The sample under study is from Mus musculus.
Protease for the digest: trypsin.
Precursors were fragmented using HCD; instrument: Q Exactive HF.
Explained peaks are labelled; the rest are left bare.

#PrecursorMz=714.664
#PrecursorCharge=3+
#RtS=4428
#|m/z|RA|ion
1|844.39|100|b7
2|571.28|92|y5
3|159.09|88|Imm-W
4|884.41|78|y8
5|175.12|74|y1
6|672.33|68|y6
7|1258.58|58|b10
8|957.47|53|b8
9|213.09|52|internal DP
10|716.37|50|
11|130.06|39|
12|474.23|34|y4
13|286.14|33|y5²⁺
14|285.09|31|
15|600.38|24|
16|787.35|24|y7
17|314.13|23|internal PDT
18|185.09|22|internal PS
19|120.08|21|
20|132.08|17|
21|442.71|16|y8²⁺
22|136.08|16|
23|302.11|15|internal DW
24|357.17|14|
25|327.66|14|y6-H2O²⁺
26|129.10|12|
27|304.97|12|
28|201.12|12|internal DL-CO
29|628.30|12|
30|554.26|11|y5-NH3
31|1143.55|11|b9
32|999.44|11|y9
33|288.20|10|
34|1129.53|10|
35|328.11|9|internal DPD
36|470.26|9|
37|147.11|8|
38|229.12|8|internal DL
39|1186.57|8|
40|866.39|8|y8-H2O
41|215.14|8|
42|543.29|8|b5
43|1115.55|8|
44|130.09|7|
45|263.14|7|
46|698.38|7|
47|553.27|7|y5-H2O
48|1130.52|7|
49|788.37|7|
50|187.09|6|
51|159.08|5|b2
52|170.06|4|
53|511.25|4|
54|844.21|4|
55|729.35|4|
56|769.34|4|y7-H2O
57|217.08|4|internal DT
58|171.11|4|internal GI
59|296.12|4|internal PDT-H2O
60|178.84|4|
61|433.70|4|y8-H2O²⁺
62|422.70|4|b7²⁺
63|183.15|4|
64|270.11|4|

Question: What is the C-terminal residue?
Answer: Arginine [R].

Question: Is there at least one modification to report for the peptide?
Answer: No, there is none to report.

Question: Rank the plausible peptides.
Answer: TGIRDWDLWDPDTPPSDR [99%]

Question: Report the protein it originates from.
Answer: L-fucose kinase (Fcsk, Q7TMC8), residues 466 to 483.

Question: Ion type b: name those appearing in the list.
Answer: b2, b5, b7, b8, b9 and b10.